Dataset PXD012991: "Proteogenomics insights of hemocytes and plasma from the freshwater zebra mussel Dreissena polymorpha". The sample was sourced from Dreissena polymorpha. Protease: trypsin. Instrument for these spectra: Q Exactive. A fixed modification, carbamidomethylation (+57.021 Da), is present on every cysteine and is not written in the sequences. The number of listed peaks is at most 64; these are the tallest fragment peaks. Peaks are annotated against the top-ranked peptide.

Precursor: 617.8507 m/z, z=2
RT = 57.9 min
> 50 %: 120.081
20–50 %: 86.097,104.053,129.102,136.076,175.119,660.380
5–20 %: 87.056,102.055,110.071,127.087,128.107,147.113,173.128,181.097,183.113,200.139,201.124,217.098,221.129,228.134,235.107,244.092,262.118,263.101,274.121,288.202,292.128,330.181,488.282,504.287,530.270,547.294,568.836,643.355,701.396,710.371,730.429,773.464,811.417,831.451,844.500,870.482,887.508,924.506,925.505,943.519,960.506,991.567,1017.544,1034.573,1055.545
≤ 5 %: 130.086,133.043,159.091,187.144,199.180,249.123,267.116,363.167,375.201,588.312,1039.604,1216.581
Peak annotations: {"86.10": "imm(L/I)", "87.06": "imm(N)", "120.08": "imm(F)", "173.13": "a2", "175.12": "y1", "183.11": "b2-H2O", "200.14": "int(NL-CO)", "201.12": "b2", "221.13": "int(TF-CO)", "228.13": "int(NL)", "249.12": "int(TF)", "262.12": "int(FN)", "330.18": "b3-H2O", "363.17": "int(TFN)", "375.20": "int(FNL)", "530.27": "y4-NH3", "547.29": "y4", "643.36": "y5-NH3", "660.38": "y5", "773.46": "y6", "870.48": "y7-NH3", "887.51": "y7", "1017.54": "y8-NH3", "1034.57": "y8"}
Ranked matches:
  VTFNLINSK[+43.0058]R | 85%
Calculated mass: 1233.6830 Da
Error: +3.1 ppm
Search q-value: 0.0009
Source protein: Ig-like domain-containing protein (DPMN_093215, A0A9D4R1N1)
Neutral mass: 1233.687 Da